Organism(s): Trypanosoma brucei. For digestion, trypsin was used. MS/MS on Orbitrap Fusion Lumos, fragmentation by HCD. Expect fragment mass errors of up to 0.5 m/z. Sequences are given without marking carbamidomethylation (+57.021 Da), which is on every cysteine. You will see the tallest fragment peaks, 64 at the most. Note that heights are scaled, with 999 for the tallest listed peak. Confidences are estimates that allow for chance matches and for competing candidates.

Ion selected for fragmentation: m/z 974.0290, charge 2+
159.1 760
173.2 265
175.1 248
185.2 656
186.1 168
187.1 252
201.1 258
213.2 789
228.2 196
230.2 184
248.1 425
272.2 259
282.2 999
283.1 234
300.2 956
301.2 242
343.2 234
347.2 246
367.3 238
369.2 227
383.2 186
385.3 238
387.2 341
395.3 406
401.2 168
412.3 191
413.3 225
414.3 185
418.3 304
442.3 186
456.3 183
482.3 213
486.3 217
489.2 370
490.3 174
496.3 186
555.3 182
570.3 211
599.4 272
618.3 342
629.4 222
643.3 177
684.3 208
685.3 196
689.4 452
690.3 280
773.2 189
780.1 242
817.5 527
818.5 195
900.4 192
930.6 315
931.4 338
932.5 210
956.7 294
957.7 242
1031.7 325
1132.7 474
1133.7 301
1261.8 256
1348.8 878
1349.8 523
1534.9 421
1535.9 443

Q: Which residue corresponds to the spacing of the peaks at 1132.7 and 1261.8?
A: Between the peaks lies a gap of 129.1, matching glutamate (E), for which the residue mass is 129.0.

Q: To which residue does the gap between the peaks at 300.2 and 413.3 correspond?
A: The separation is 113.1, consistent with leucine or isoleucine (L/I) at residue mass 113.1.

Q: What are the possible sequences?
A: LVSLWSETTLQAEAAVTK (0.99)

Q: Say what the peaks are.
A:
159.1 imm. W
185.2 a2
213.2 b2
230.2 y2-H2O
248.1 y2
272.2 a3
282.2 b3-H2O
300.2 b3
347.2 y3
385.3 a4
395.3 b4-H2O
401.2 y4-NH3
413.3 b4
418.3 y4
489.2 y5
599.4 b5
618.3 y6
689.4 y7
817.5 y8
818.5 y8 M+1
930.6 y9
1031.7 y10
1132.7 y11
1133.7 y11 M+1
1261.8 y12
1348.8 y13
1349.8 y13 M+1
1534.9 y14
1535.9 y14 M+1